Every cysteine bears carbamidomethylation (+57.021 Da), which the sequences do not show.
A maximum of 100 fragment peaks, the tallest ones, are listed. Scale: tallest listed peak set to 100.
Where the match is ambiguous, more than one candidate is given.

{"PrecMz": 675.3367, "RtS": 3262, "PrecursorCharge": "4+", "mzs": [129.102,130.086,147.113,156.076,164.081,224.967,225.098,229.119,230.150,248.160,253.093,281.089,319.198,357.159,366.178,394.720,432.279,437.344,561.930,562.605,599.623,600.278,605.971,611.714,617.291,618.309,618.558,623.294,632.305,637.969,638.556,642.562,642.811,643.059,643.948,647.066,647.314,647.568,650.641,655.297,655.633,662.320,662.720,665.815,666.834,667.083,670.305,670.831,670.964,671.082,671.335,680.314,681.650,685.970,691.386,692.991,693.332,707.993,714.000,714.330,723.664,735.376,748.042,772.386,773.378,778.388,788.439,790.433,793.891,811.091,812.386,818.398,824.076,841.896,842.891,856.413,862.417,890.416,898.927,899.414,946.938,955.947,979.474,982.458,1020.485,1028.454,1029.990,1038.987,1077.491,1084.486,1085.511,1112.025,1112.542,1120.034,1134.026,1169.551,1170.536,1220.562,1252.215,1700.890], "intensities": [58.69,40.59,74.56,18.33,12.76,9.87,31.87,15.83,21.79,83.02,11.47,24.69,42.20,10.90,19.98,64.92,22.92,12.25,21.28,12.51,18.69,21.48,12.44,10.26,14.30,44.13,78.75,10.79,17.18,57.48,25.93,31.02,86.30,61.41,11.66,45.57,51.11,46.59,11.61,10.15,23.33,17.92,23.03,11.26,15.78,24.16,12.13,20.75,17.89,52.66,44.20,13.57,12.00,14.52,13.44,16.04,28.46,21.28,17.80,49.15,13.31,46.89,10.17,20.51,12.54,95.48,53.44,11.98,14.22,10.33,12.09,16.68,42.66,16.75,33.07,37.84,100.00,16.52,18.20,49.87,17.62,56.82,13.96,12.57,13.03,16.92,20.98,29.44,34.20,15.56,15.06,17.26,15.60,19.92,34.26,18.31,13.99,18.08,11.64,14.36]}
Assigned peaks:
y1 147.113
y2 248.160
y3 319.198
y4 432.279
y6 691.386
y7 788.439
y7++ 394.720
y19+++ 735.376
y20+++ 778.388
y21+++ 824.076
y21++++ 618.309
y22+++ 862.417
y22++++ 647.066
b2 229.119
b3 366.178
b15++ 898.927
b15+++ 599.623
b16++ 955.947
b18++ 1084.486
b19++ 1134.026
y1-H2O 129.102
y1-NH3 130.086
y2-H2O 230.150
b15-NH3++ 890.416
b16-H2O++ 946.938
prec-H2O++++ 670.831
prec-NH3++++ 671.082
internal MPQ 357.159
y21++++ isotope 618.558
y22++++ isotope 647.314
y22++++ 2nd isotope 647.568
prec-NH3++++ isotope 671.335
Match: IN[Deamidated]HEGEVNRARYMPQNPCVIATK
Confidence in the match: 0.95
Modified residues: deamidation on N2
Molecular formula: C114H184N36O36S2
Calculated monoisotopic mass: 2697.3115 Da
Explained intensity: 49%
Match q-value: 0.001
From protein: Probable histone-binding protein Caf1 (LOC113509042, A0A7E5X604)
Position in protein: 123-145
Protein's organism: Trichoplusia ni
Observed mass: 2697.318 Da

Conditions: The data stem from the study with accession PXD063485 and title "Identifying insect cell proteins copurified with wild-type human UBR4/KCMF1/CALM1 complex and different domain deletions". Derived from Trichoplusia ni. The sample: strain: High Five cells; material: purified recombinant human UBR4/KCMF1/CALM1 complex with copurified insect proteins; extract: HisTrap affinity and size-exclusion purification. Protease used: trypsin. Instrument used: Orbitrap Exploris 480. Fragmentation used: HCD.